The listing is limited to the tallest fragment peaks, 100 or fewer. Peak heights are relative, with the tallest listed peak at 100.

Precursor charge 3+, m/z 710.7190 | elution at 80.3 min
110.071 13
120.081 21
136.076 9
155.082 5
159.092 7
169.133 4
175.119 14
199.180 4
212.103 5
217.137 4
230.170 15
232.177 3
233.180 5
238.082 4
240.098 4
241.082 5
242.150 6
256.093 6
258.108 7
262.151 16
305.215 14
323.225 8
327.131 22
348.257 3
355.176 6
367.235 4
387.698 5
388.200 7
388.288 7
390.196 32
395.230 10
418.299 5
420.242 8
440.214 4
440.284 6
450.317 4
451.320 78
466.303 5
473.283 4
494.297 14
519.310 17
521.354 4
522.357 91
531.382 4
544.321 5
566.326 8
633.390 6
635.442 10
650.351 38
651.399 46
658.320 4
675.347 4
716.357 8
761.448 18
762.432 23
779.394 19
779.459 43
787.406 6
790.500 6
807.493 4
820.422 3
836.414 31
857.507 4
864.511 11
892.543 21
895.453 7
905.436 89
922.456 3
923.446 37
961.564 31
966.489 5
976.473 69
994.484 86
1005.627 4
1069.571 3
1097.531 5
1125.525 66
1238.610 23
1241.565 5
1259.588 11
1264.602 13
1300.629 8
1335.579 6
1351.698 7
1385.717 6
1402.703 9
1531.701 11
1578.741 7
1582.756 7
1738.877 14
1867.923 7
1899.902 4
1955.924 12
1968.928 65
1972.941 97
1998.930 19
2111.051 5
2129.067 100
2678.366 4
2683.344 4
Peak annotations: y1 +K(+304.21) = 451.320, y2 +A = 522.357, y3 +E = 651.399, y4 +Q = 779.459, y5 +I = 892.543, y6 +L = 1005.627, b1 +(+304.21)-D = 420.242, b2 +V = 519.310, b3 +M = 650.351, b4 +E = 779.394, b5 +G = 836.414, b6 +S = 923.446, b7 +A = 994.484, b8 +M = 1125.525, b9 +L = 1238.610, b10 +I = 1351.698, y3-H2O = 633.390, y4-H2O = 761.448, y4-NH3 = 762.432, b6-H2O = 905.436, b7-H2O = 976.473, a6 = 895.453, a7 = 966.489, a8 = 1097.531, int QE-H2O = 240.098, int IQ = 242.150, int QE = 258.108, whole tag = 305.215
Top candidate: (+304.21)-DVMEGSAMLIQEAK(+304.21) (secure)
Modified residues: a TMTpro tag on the N-terminus and a TMTpro tag on K14
Monoisotopic mass: 2129.1358 Da
Mass error: -0.3 ppm
Share of listed intensity explained: 51%
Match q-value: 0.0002
Order not shown by the fragments: none

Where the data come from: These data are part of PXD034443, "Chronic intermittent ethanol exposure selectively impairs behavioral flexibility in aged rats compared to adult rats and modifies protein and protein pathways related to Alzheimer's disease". Sample source (organism): Rattus norvegicus. Recorded for this sample: material: hippocampus; time: young adult (8 weeks old at start); tmt mix: ethanol gavage and water gavage rats; fraction: 23. The digestion used trypsin. The mass spectrometer used for acquisition was Q Exactive HF.